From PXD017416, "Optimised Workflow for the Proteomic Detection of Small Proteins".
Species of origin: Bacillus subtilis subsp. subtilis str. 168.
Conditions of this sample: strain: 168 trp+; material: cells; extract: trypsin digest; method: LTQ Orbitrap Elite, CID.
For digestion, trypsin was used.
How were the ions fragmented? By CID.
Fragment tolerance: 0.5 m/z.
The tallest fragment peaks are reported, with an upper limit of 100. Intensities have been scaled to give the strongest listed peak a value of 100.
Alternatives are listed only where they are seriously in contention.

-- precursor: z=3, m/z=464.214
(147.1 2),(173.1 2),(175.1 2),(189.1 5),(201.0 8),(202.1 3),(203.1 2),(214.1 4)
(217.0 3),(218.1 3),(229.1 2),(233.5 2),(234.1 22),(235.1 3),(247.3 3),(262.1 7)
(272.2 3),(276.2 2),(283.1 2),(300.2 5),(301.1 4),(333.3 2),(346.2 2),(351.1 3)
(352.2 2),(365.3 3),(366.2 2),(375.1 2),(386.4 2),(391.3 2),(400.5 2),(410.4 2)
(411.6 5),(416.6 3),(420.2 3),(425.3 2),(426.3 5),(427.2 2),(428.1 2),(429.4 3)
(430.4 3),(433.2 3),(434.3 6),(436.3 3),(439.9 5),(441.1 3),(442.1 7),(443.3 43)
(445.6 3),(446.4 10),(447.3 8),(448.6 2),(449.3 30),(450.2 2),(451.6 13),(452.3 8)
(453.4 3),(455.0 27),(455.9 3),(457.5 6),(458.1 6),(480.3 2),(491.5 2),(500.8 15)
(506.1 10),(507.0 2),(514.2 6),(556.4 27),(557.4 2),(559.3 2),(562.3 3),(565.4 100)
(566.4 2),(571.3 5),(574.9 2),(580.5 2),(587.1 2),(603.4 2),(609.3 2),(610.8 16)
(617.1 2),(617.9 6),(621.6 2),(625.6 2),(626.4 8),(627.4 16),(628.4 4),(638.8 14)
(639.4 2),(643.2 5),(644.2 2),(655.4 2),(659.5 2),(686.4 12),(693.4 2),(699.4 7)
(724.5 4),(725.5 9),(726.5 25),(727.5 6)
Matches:
1) [+57.0215]-GFEDNKEGYFK	0.85
Modified residues: carbamidomethylation on the N-terminus; Molecular formula: C63H87N15O21; Cleavages seen: 5 of 10; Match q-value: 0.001; Protein: Oligopeptide-binding protein OppA (oppA, P24141); Protein positions: 352-362
Peaks accounted for:
y(9)^2: 565.4
y(7)^2: 443.3
y(9)-H2O^2: 556.4
a(2): 234.1
y(8)^2: 500.8
y(10)^2: 638.8
b(4): 506.1
b(2): 262.1
y(4): 514.2
b(4) isotope: 507.0